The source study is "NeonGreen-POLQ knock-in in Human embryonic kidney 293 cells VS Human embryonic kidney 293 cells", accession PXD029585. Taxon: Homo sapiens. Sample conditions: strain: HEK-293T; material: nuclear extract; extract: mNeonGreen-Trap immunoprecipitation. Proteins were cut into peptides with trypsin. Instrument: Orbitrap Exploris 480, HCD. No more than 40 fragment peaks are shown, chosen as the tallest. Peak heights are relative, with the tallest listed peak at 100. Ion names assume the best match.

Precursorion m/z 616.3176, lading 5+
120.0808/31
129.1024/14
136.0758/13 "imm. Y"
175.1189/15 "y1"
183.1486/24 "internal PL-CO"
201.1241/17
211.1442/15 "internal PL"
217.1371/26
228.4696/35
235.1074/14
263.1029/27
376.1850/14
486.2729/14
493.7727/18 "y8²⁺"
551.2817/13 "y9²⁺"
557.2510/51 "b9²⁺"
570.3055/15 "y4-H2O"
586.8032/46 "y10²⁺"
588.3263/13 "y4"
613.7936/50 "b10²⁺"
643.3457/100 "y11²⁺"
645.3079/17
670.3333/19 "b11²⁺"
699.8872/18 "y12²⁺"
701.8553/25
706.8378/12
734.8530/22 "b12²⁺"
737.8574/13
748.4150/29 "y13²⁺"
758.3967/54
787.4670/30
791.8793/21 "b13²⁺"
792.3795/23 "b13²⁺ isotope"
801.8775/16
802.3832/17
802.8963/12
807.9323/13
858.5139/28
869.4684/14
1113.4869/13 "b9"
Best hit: DYHRPSVEEILENPLIADLVADEQRR (prob. 0.90)
Chemical formula: C133H213N39O45
Source protein: Serine/threonine-protein kinase Nek2 (NEK2, P51955)
Location: 256-281
Precursor neutral mass: 3076.552 Da
Stretches of unproven order: D1-E9, L19-D22, E23-R25